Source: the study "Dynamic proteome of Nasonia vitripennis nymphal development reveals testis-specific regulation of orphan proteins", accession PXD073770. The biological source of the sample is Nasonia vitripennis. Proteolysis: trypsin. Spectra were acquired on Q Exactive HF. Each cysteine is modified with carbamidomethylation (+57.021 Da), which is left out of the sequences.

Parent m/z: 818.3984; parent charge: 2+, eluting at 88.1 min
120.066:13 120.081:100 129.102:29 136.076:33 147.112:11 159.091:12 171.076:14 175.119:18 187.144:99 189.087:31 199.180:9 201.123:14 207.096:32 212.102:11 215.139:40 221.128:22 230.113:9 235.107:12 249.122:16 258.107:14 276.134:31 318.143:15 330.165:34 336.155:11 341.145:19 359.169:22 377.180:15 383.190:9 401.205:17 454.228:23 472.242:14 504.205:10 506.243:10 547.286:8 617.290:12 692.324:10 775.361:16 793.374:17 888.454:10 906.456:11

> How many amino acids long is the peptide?
Peptide length = 15 residues.

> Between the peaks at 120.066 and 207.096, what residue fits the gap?
Subtraction gives 87.030, which matches the residue mass of serine (S) (87.032).

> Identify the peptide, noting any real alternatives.
TIDAAYTGIFQTFST
Assignment confidence: 0.98
Lower-ranked matches: n/a

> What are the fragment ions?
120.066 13 y1
120.081 100 F immonium
129.102 29 none
136.076 33 Y immonium
147.112 11 none
159.091 12 none
171.076 14 none
175.119 18 none
187.144 99 a2
189.087 31 y2-H2O
199.180 9 none
201.123 14 none
207.096 32 y2
212.102 11 internal-QT-H2O
215.139 40 b2
221.128 22 internal-TF-CO
230.113 9 internal-QT
235.107 12 internal-AY
249.122 16 internal-TF
258.107 14 internal-DAA
276.134 31 internal-FQ
318.143 15 none
330.165 34 b3
336.155 11 y3-H2O
341.145 19 none
359.169 22 internal-FQT-H2O
377.180 15 internal-FQT
383.190 9 b4-H2O
401.205 17 b4
454.228 23 b5-H2O
472.242 14 b5
504.205 10 none
506.243 10 none
547.286 8 none
617.290 12 b6-H2O
692.324 10 none
775.361 16 b8-H2O
793.374 17 b8
888.454 10 b9-H2O
906.456 11 b9